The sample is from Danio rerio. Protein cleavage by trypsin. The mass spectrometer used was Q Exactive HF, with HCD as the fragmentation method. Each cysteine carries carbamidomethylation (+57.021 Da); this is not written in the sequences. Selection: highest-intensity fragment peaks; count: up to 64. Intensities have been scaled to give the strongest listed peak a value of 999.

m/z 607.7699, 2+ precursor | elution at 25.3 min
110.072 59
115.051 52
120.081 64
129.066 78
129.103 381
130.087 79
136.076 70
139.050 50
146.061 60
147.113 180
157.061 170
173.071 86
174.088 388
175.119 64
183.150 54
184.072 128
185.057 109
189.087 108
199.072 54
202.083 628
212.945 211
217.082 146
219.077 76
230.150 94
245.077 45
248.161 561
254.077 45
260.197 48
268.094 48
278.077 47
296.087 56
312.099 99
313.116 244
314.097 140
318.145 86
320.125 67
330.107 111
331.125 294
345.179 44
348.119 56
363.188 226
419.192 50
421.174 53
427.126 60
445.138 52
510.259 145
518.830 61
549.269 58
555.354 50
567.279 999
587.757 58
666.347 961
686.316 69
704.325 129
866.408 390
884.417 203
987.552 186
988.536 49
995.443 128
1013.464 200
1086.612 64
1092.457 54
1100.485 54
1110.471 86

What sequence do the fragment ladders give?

At charge 2+, a precursor m/z of 607.7699 gives a neutral mass of 1213.525 Da.

For the y series, read from the C-terminus and start from water plus a proton (19.018):
y1 147.113: +128.095 = K
y2 248.161: +101.048 = T
y3 363.188: +115.027 = D
y4 510.259: +147.071 = F
y5 567.279: +57.020 = G
y6 666.347: +99.068 = V
y ion 884.417: +218.070 = possibly A + M(+15.99), or M + S (order not shown)
y ion 1013.464: +129.047 = E
y ion 1100.485: +87.021 = S
Spacing between the final y ion and MH+: 114.05 = N

b ladder as read from the N-terminus, with a proton (1.007) as the base:
b2 202.083: +201.076 = possibly N + S (order not shown)
b3 331.125: +129.042 = E

Putting the steps together: NSE[gap 218.070]VGFDTK. This is not a full sequence.

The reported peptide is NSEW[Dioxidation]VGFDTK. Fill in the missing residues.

- W[Dioxidation]: calculated 218.069, observed 218.070
The whole peptide comes to 1213.525 Da, against 1213.525 measured.

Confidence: 0.90
Ions assigned:
* 120.081 = imm(F)
* 129.103 = y1-H2O
* 130.087 = y1-NH3
* 147.113 = y1
* 174.088 = a2
* 184.072 = b2-H2O
* 185.057 = b2-NH3
* 189.087 = int SE-CO
* 199.072 = int SE-H2O
* 202.083 = b2
* 217.082 = int SE
* 230.150 = y2-H2O
* 248.161 = y2
* 313.116 = b3-H2O
* 314.097 = b3-NH3
* 318.145 = int W[Dioxidation]V
* 320.125 = int GFD
* 330.107 = int EW[Dioxidation]-H2O
* 331.125 = b3
* 345.179 = y3-H2O
* 348.119 = int EW[Dioxidation]
* 363.188 = y3
* 419.192 = int VGFD
* 421.174 = int GFDT
* 510.259 = y4
* 549.269 = y5-H2O
* 567.279 = y5
* 666.347 = y6
* 866.408 = y7-H2O
* 884.417 = y7
* 995.443 = y8-H2O
* 1013.464 = y8
* 1100.485 = y9